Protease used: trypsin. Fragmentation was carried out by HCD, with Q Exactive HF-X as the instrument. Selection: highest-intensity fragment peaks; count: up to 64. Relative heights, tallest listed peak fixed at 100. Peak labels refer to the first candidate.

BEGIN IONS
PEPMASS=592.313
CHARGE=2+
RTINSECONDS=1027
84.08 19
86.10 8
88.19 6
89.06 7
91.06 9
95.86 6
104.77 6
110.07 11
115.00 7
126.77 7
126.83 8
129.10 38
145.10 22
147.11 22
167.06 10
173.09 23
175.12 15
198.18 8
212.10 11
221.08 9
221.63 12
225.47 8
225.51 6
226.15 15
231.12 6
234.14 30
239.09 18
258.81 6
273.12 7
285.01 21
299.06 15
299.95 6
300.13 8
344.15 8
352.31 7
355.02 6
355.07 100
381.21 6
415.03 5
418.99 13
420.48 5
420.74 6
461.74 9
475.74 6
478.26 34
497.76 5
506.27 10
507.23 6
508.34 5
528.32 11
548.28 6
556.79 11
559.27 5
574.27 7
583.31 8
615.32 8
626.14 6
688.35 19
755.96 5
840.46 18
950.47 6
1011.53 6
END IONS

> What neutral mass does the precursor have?
Multiplying (m/z − 1.00728) by 2 gives a neutral mass of 1182.611 Da.

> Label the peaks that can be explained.
147.11 y1, 234.14 y2, 381.21 y3, 478.26 y4, 615.32 y5, 840.46 y7, 420.74 y7 2+, 1011.53 y9, 506.27 y9 2+, 556.79 y10 2+, 173.09 b2, 344.15 b4, 950.47 b9, 475.74 b9 2+, 129.10 y1-H2O, 497.76 y9-NH3 2+, 548.28 y10-NH3 2+, 212.10 b3-H2O, 688.35 b7-H2O, 145.10 a2, 583.31 prec-H2O 2+, 273.12 int. TGN, 84.08 imm(K-NH3), 110.07 imm(H)

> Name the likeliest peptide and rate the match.
ATGNPKHPFSK (0.99)